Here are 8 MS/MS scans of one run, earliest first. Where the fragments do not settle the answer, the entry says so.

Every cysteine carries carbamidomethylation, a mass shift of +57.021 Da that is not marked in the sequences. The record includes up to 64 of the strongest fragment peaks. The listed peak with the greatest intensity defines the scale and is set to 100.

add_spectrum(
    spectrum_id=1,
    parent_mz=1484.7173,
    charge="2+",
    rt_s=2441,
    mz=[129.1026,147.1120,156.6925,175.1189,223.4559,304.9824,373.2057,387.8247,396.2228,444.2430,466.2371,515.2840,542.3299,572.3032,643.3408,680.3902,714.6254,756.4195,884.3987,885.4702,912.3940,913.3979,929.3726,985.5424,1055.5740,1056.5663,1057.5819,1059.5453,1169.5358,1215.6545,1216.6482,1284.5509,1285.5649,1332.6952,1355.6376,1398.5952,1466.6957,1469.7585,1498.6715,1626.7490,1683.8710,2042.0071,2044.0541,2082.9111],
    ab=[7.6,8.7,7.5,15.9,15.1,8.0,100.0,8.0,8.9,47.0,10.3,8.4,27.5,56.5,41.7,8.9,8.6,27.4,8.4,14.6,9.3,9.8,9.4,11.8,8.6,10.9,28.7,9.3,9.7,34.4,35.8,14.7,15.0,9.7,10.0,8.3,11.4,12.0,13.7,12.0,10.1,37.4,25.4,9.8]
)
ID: KEHATCGQTGVDNVQSAQAVELAGAAPEK as its M+2 isotope (confidence 0.90) / KEHATCGQTGVDN[+0.9840]VQSAQAVELAGAAPEK as its M+1 isotope (confidence 0.05)
Peak labels (top candidate):
373.2057: y(3)
572.3032: y(6)
444.2430: y(4)
643.3408: y(7)
756.4195: y(8)
1285.5649: b(12) isotope
1284.5509: b(12)
885.4702: y(9)
1469.7585: y(15)
466.2371: b(4)
913.3979: b(8) isotope
1169.5358: b(11)
912.3940: b(8)
147.1120: y(1)
1055.5740: y(11)
884.3987: a(8)
515.2840: y(5)
1398.5952: b(13)
129.1026: y(1)-H2O

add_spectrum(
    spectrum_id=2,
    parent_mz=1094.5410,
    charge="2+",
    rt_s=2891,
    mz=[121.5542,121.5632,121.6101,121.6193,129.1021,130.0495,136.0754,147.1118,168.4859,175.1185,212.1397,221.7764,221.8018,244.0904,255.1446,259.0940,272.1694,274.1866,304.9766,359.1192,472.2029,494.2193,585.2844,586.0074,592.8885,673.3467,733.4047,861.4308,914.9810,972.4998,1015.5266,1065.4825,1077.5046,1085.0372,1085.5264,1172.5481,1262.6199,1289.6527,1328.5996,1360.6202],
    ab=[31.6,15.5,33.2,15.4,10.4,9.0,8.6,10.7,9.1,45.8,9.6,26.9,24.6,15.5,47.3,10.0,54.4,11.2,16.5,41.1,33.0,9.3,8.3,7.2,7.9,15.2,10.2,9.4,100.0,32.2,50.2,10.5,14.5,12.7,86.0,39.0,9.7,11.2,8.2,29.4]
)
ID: NEDLLQESSRPGQAYQVPR as its M+1 isotope (confidence 0.99)
Peak labels:
914.9810: y(16) 2+
1085.5264: p-NH3 2+
272.1694: y(2)
1015.5266: y(9)
255.1446: y(2)-NH3
175.1185: y(1)
359.1192: b(3)
1172.5481: b(10)
472.2029: b(4)
972.4998: y(17) 2+
244.0904: b(2)
673.3467: y(12) 2+
1085.0372: p-H2O 2+
733.4047: y(6)
136.0754: imm Y
585.2844: b(5)

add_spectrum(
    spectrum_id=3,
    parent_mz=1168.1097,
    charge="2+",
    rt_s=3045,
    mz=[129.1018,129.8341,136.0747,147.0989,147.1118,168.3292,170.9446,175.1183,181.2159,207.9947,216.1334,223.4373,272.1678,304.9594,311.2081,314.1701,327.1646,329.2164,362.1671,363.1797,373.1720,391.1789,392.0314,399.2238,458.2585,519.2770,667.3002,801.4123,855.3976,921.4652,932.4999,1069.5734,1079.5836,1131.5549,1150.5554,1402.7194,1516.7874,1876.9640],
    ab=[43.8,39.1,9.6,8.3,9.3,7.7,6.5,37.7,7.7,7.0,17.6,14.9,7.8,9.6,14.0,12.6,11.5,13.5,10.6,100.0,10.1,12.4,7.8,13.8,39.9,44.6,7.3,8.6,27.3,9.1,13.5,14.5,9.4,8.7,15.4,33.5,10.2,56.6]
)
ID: SKLEPYTLSEQQANLIKEDK as its M+1 isotope (confidence 0.90)
Peak labels:
1876.9640: y(16)
519.2770: y(4)
129.1018: y(1)-H2O
458.2585: b(4)
1402.7194: y(12)
216.1334: b(2)
311.2081: b(3)-H2O
329.2164: b(3)
932.4999: b(8)
391.1789: y(3)
362.1671: internal-PYT
373.1720: y(3)-H2O
136.0747: imm Y
147.1118: y(1)
1131.5549: b(10)-NH3
801.4123: b(7)-H2O

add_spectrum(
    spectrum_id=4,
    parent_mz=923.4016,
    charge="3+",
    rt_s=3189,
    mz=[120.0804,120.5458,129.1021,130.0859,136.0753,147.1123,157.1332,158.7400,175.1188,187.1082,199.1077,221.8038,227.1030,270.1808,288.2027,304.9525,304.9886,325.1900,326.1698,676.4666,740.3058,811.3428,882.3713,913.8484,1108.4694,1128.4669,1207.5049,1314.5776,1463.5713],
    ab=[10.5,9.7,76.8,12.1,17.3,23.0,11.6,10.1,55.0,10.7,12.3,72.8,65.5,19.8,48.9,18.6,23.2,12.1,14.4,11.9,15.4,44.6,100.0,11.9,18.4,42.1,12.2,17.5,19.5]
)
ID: HAEQMDVAPEVSASSVDSSVSSCAGMK as its M+2 isotope (confidence 0.90)
Peak labels:
882.3713: b(8)
129.1021: y(1)-H2O
811.3428: b(7)
1128.4669: y(11)
147.1123: y(1)
1108.4694: b(10)
1314.5776: y(13)
740.3058: y(7)
326.1698: internal-PEV
1207.5049: b(24)-H2O 2+
130.0859: y(1)-NH3

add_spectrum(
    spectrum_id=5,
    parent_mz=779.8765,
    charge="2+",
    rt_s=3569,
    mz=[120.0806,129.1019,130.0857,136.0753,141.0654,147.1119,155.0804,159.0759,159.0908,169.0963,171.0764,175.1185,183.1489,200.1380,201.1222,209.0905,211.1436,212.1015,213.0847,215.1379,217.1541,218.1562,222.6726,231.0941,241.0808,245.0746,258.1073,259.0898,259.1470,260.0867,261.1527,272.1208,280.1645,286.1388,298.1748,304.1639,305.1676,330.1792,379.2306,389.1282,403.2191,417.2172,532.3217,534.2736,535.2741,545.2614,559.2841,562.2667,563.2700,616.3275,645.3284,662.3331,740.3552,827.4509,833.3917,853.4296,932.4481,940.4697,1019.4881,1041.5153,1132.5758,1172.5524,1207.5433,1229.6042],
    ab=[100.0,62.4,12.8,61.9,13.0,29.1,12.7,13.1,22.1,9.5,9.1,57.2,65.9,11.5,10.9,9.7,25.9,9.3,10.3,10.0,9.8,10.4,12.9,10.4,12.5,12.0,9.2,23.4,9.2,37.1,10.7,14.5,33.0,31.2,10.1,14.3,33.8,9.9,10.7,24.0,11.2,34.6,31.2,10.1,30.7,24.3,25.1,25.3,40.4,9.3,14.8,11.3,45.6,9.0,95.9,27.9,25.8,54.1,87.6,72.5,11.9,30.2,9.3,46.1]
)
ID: EEAPISVGMLN[+0.9840]GGQR (confidence 0.95)
Peak labels:
833.3917: y(8)
1019.4881: y(10)
175.1185: y(1)
1229.6042: y(12)
417.2172: y(4)
280.1645: internal-PIS-H2O
286.1388: internal-LN[+0.9840]G
932.4481: y(9)
259.0898: b(2)
645.3284: y(6)
241.0808: b(2)-H2O
1132.5758: y(11)
231.0941: a(2)
298.1748: internal-PIS

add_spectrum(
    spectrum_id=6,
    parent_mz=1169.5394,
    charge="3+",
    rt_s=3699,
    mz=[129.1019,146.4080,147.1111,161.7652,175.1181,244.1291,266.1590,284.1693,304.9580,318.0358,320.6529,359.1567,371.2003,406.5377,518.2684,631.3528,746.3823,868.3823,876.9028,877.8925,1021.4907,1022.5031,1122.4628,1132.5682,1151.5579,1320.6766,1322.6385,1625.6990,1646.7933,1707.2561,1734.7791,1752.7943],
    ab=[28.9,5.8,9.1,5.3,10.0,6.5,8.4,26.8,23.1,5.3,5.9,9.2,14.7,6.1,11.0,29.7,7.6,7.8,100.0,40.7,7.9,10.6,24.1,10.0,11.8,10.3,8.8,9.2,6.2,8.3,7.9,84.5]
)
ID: unassigned

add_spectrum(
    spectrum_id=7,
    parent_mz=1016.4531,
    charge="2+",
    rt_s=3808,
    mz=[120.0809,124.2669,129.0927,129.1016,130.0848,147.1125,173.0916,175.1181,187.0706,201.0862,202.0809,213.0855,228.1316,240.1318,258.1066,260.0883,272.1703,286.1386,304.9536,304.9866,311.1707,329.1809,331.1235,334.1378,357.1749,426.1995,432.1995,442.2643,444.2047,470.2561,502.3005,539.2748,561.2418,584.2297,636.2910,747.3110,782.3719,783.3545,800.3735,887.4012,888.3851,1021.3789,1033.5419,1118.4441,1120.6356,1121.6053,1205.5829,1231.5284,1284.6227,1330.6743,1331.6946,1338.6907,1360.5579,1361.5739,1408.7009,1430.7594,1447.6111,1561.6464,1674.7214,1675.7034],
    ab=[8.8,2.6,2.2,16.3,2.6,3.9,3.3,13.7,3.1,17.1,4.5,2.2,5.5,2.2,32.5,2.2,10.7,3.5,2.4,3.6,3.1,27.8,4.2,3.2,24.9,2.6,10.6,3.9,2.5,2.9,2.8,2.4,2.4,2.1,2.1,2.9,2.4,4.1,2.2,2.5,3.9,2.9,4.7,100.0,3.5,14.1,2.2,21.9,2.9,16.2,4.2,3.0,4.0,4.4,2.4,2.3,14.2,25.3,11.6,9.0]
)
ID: AEGVINSEIPNCWECPR as its M+1 isotope (confidence 0.99)
Peak labels:
1118.4441: y(8)
258.1066: b(3)
329.1809: a(4)
1561.6464: y(12)
357.1749: b(4)
1231.5284: y(9)
201.0862: b(2)
1447.6111: y(11)
175.1181: y(1)
1674.7214: y(13)
272.1703: y(2)
432.1995: y(3)
228.1316: internal-IN
202.0809: internal-NS
331.1235: internal-NSE
783.3545: b(8)-NH3
1360.5579: y(10)
442.2643: a(5)
286.1386: internal-EGV
173.0916: a(2)
187.0706: internal-EG
470.2561: b(5)
444.2047: internal-INSE
887.4012: y(14) 2+
561.2418: y(4)
800.3735: b(8)

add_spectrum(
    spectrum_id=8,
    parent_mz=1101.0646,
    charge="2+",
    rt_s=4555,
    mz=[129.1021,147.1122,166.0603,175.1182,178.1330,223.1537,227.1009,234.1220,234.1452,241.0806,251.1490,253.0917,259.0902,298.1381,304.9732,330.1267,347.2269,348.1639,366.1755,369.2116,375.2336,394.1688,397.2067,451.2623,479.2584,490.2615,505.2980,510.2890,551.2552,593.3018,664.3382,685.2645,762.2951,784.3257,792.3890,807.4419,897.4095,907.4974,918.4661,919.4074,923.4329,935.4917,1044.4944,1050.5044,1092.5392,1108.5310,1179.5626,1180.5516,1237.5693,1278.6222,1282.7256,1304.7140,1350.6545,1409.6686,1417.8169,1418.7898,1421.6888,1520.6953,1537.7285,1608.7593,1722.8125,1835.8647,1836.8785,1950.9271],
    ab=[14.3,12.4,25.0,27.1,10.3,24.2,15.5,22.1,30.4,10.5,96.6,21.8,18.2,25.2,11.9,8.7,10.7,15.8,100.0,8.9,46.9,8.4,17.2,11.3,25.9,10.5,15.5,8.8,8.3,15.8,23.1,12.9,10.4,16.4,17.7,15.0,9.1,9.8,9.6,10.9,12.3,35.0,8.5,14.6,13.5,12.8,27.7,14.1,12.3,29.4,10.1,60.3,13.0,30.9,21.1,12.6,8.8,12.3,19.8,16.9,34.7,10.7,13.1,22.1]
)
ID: no peptide assigned

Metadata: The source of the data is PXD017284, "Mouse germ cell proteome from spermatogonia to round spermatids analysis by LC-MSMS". The sample derives from Mus musculus. Sample conditions: material: male germ cells; fraction: fraction 1. The protease here was trypsin. Which instrument and fragmentation? Q Exactive HF and HCD.